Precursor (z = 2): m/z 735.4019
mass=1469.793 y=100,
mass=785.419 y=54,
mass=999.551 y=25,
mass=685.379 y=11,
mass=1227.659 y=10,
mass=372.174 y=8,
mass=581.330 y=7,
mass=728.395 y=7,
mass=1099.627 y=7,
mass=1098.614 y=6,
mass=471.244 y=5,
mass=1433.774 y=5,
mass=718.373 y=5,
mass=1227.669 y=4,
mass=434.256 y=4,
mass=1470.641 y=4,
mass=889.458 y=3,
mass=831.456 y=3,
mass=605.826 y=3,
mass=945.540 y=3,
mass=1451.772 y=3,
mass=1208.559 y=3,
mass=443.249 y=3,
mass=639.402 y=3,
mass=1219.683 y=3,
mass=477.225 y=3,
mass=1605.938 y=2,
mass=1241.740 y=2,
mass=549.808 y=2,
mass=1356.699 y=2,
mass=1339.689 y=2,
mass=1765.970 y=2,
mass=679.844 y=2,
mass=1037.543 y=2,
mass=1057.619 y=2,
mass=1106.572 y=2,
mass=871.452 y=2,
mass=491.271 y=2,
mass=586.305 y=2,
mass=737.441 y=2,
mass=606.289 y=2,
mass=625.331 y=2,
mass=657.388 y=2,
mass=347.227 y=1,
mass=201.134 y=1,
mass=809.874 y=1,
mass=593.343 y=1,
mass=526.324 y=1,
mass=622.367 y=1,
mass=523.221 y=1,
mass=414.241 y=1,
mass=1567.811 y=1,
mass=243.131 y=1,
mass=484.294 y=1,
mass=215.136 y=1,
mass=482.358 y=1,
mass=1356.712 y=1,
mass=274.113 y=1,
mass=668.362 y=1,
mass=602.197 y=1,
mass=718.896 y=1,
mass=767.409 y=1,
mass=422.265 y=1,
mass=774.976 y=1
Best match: LEEVK[+86.0368]GFFSSLK
Probability: 0.90
Alternative assignments: none close
Molecular formula: C69H108N14O21
Calculated monoisotopic mass: 1468.7813 Da
Mass error: +5.4 ppm
Cleavages seen: 9 of 11
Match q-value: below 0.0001
Taxon: Mus musculus
Measured neutral mass: 1468.789 Da
Ion assignments: [(347.227, "y3"), (434.256, "y4"), (581.330, "y5"), (728.395, "y6"), (785.419, "y7"), (999.551, "y8"), (1098.614, "y9"), (549.808, "y9 2+"), (1227.659, "y10"), (1356.699, "y11"), (243.131, "b2"), (372.174, "b3"), (471.244, "b4"), (685.379, "b5"), (889.458, "b7"), (767.409, "y7-H2O"), (491.271, "y8-H2O 2+"), (605.826, "y10-NH3 2+"), (1339.689, "y11-NH3"), (668.362, "b5-NH3"), (871.452, "b7-H2O"), (215.136, "a2"), (443.249, "a4")]

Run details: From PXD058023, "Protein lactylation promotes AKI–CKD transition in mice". The sample was obtained from Mus musculus. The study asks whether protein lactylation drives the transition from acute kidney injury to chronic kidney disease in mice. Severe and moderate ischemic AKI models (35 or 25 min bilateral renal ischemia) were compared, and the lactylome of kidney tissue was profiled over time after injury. Recorded for this sample: material: kidney. Protein cleavage by trypsin. The instrument in this experiment was timsTOF Pro. Note that fragments of known charge are reported as if singly charged.